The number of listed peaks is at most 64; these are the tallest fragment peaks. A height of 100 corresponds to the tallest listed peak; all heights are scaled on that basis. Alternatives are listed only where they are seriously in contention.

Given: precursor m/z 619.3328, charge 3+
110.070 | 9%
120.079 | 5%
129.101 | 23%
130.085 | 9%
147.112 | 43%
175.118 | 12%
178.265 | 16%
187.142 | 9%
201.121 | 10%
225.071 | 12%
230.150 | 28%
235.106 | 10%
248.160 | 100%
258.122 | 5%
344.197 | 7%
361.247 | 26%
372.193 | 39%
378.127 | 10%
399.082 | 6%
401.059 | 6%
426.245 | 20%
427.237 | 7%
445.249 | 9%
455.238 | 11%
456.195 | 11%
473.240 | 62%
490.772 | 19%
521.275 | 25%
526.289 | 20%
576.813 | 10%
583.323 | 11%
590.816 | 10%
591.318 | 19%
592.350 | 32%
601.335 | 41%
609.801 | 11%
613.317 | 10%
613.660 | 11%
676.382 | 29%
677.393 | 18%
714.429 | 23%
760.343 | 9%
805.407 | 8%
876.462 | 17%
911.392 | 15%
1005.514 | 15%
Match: RPFLSLHEAEPVTGFR [99%]
Modifications: none
Formula: C85H130N24O23
Explained intensity: 31%
Cleavages seen: 8 of 15
Measured neutral mass: 1854.977 Da
Order not shown by the fragments: R1-F3, L4-S5, P11-F15
Annotated peaks:
110.070	immonium H
120.079	immonium F
175.118	y(1)+
201.121	b(3)++
426.245	b(7)++
445.249	int PFLS
490.772	b(8)++
526.289	b(9)++
590.816	b(10)++
601.335	b(5)+
613.317	precursor-H2O+++
613.660	precursor-NH3+++
676.382	y(6)+
714.429	b(6)+
805.407	y(7)+
876.462	y(8)+
1005.514	y(9)+

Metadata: The sample: organism: Saccharomyces cerevisiae. Digestion enzyme: trypsin. How were the ions fragmented? By HCD.